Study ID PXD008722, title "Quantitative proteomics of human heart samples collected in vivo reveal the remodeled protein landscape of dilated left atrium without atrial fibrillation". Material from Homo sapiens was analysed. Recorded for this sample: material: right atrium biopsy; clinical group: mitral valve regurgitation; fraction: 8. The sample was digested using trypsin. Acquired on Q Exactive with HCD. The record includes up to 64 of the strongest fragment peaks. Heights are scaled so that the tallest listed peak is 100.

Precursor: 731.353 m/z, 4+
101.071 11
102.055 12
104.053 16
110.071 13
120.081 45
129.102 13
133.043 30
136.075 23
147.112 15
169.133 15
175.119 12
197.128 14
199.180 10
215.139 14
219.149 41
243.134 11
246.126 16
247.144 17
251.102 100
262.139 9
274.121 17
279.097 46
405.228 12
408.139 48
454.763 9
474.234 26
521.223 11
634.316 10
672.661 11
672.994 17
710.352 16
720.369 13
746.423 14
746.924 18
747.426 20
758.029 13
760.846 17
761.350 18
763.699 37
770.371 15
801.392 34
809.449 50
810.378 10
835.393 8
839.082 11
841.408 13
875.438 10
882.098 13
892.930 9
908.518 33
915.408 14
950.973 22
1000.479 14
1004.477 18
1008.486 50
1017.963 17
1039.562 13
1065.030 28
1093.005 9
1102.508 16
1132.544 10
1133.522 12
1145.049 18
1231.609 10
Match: VFPVYNPATGEQVC(+57.02)EVQEADKADIDK, fairly confident
Mods: carbamidomethylation on C14
Labelled peaks: 147.112: y1 | 262.139: y2 | 875.438: y8 | 1004.477: y9 | 1132.544: y10 | 1231.609: y11 | 760.846: y13++ | 810.378: y14++ | 1017.963: y18++ | 247.144: b2 | 720.369: b6 | 129.102: y1-H2O | 1093.005: y20-H2O++ | 219.149: a2 | 474.234: int PVYN | 101.071: immonium Q | 102.055: immonium E | 120.081: immonium F | 133.043: immonium C(cam) | 136.075: immonium Y | 761.350: y13++ 13C
Probably co-isolated: DYELLC(+57.02)LDGTRKPVEEYANC(+57.02)HLAR (4+), giving 175.119: y1 | 279.097: b2 | 408.139: b3 | 521.223: b4 | 770.371: y6 | 841.408: y7